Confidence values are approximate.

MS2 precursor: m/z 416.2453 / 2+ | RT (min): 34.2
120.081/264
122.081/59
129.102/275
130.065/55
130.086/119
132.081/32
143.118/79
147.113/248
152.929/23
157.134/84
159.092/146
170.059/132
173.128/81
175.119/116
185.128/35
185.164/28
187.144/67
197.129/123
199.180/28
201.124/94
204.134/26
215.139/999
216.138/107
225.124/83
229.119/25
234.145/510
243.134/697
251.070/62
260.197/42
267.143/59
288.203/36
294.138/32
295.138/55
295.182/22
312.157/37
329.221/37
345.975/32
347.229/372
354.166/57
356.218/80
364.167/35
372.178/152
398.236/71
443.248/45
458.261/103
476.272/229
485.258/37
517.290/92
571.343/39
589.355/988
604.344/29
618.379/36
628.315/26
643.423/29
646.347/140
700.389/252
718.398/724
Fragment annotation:
147.113 → y1
234.145 → y2
347.229 → y3
476.272 → y4
589.355 → y5
295.182 → y5++
718.398 → y6
243.134 → b2
356.218 → b3
485.258 → b4
129.102 → y1-H2O
130.086 → y1-NH3
329.221 → y3-H2O
458.261 → y4-H2O
571.343 → y5-H2O
700.389 → y6-H2O
225.124 → b2-H2O
215.139 → a2
173.128 → internal LS-CO
201.124 → internal LS
354.166 → internal Q[+0.9840]LE-H2O
372.178 → internal Q[+0.9840]LE
443.248 → internal LELS
Potential peptides:
* LQ[+0.9840]LELSK [secure]
Modified residues: deamidation on Q2
Molecular formula: C37H66N8O13
Theoretical neutral mass: 830.4749 Da
Matched intensity: 74%
Measured neutral mass: 830.476 Da

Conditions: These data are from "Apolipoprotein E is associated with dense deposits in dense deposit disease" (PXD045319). Species sampled: Homo sapiens. The sample: material: laser-microdissected glomeruli (FFPE kidney biopsy). Proteins were digested with trypsin.